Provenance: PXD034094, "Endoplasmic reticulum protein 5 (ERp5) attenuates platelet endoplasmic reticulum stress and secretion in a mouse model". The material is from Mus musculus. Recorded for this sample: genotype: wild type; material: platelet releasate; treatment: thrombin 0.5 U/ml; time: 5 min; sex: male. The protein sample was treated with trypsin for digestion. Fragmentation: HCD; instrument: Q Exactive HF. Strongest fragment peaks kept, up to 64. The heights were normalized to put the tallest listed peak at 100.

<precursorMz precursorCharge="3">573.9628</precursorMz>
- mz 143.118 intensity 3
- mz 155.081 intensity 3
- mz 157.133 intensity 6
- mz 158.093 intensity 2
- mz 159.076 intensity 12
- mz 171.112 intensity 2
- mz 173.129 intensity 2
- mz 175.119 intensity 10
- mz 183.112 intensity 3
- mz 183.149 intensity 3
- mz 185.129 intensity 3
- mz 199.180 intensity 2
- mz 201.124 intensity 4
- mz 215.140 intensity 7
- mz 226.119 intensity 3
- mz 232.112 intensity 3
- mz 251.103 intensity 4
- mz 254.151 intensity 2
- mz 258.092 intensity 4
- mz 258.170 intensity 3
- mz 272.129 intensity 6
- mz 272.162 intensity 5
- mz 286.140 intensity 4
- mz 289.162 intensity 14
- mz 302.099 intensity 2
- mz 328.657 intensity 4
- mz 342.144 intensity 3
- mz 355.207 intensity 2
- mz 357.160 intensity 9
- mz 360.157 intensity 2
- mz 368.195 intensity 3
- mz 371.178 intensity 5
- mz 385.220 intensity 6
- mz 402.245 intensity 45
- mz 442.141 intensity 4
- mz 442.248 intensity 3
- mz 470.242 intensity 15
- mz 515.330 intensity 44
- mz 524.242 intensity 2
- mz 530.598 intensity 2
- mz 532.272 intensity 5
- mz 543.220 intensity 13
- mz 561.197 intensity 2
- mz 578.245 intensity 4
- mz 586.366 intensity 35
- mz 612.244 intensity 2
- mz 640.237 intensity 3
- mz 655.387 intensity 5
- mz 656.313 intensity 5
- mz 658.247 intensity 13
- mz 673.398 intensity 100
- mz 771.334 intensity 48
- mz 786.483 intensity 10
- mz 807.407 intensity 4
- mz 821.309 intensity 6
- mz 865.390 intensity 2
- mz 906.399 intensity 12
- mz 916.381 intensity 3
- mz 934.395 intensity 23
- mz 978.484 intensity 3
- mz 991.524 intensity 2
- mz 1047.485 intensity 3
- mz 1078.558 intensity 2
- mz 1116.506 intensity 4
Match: LPC[+57.0215]VE[+57.0215]DYLSAILNR
Posterior probability: 60%
Alternatives: [+57.0215]-LPC[+57.0215]VEDYLSAILNR (25%); none of these (15%)
These differ only in where the modification sits.
Peak annotations (first sequence): int AI-CO 157.133, y1-NH3 158.093, int SA 159.076, int LS-CO 173.129, y1 175.119, int LS-H2O 183.112, a2 183.149, int AI 185.129, int LS 201.124, int LSA-H2O 254.151, int PC[+57.0215] 258.092, y4²⁺ 258.170, int LSA 272.162, int VE[+57.0215] 286.140, y2 289.162, int E[+57.0215]D 302.099, int PC[+57.0215]V 357.160, b3 371.178, y3-NH3 385.220, y3 402.245, a4 442.248, b4 470.242, y4 515.330, int PC[+57.0215]VE[+57.0215] 543.220, int C[+57.0215]VE[+57.0215]D 561.197, int E[+57.0215]DYL 578.245, y5 586.366, y6-H2O 655.387, b5 656.313, int PC[+57.0215]VE[+57.0215]D 658.247, y6 673.398, b6 771.334, y7 786.483, int PC[+57.0215]VE[+57.0215]DY 821.309, a7 906.399, b7-H2O 916.381, b7 934.395, b8 1047.485, b9-H2O 1116.506